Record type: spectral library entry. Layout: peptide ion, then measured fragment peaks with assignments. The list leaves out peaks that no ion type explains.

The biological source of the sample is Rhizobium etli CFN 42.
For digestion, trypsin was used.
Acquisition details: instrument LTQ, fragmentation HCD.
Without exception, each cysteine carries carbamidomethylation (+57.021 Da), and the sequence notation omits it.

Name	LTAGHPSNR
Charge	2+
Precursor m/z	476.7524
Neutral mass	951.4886
        peak          M/Z    rel. int.        label
===================================================
           1      110.072          9.0   immonium H
           2      145.098          1.6 internal TA-CO
           3      167.093          2.9 internal GH-CO
           4      173.093          1.3  internal TA
           5      175.120          4.2           y1
           6      187.145         13.2           a2
           7      195.088          5.4  internal GH
           8      197.129          9.7       b2-H2O
           9      215.140          7.7           b2
          10      230.114          1.2 internal TAG
          11      266.126          7.4 internal AGH
          12      268.166          4.0       b3-H2O
          13      289.164          1.6           y2
          14      296.652          1.6     y5-H2O++
          15      305.657         12.8         y5++
          16      334.168          9.4         y6++
          17      367.174          6.2 internal TAGH
          18      369.687         21.4         y7++
          19      376.195          3.3           y3
          20      411.206          2.9     y8-H2O++
          21      420.211         30.3         y8++
          22      452.263         14.0           a5
          23      455.237          2.3       y4-H2O
          24      456.221          5.0       y4-NH3
          25      462.247          2.8       b5-H2O
          26      467.748          7.7      p-H2O++
          27      473.248        100.0           y4
          28      480.258         10.7           b5
          29      610.308         11.0           y5
          30      650.302          1.1       y6-NH3
          31      667.329         23.0           y6
          32      721.340          2.7       y7-NH3
          33      738.367         44.0           y7
          34      822.391          1.1       y8-NH3
          35      839.415         13.6           y8
P(correct): 0.99

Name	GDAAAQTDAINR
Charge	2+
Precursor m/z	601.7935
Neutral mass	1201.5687
        peak          M/Z    rel. int.        label
===================================================
           1      115.087          4.9 internal AA-CO
           2      143.082          8.9  internal AA
           3      158.093          4.0       y1-NH3
           4      173.056          5.3           b2
           5      175.119         35.9           y1
           6      200.104          7.4  internal AQ
           7      214.119          5.0 internal AAA
           8      216.098         17.3           a3
           9      226.083          4.7       b3-H2O
          10      244.093         64.6           b3
          11      287.135         14.9           a4
          12      289.162         16.3           y2
          13      297.120         10.0       b4-H2O
          14      315.131         32.7           b4
          15      358.173         10.8           a5
          16      368.156          5.5       b5-H2O
          17      386.168         16.5           b5
          18      400.208          4.2     y7-H2O++
          19      402.247          9.8           y3
          20      435.726          5.4     y8-H2O++
          21      436.223          5.6     y8-NH3++
          22      473.284         29.7           y4
          23      588.311         28.2           y5
          24      597.264          4.1       b7-H2O
          25      689.359         83.7           y6
          26      799.406         11.6       y7-H2O
          27      800.394         17.5       y7-NH3
          28      817.418         92.5           y7
          29      870.446          8.4       y8-H2O
          30      871.431          8.8       y8-NH3
          31      888.455        100.0           y8
          32      959.492         25.7           y9
P(correct): 0.99

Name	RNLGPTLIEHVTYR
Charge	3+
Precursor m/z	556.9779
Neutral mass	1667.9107
        peak          M/Z    rel. int.        label
===================================================
           1      110.072         62.7   immonium H
           2      136.076         49.0   immonium Y
           3      175.119        100.0           y1
           4      338.183         44.4           y2
           5      439.232         30.9           y3
           6      566.322         27.7        b10++
           7      639.359         43.0           b6
           8      675.358         71.3           y5
           9      752.444         81.8           b7
          10      804.400         80.2           y6
          11      917.483         31.1           y7
          12      994.571         43.9           b9
P(correct): 0.99

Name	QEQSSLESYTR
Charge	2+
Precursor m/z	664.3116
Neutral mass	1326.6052
        peak          M/Z    rel. int.        label
===================================================
           1      175.120         19.0           y1
           2      230.115          8.2           a2
           3      240.099         16.3       b2-H2O
           4      241.083         15.1       b2-NH3
           5      258.109         12.7           b2
           6      259.140          3.6       y2-NH3
           7      276.168          5.7           y2
           8      368.157          6.2       b3-H2O
           9      369.141         24.0       b3-NH3
          10      439.231          5.5           y3
          11      456.172          6.4       b4-NH3
          12      526.263         29.3           y4
          13      526.756          6.1     y9-H2O++
          14      655.306        100.0           y5
          15      768.391         24.6           y6
          16      855.423         36.3           y7
          17      942.455         51.5           y8
          18     1052.502          4.8       y9-H2O
          19     1053.492         10.1       y9-NH3
          20     1070.513         38.7           y9
          21     1199.558          6.3          y10
P(correct): 0.99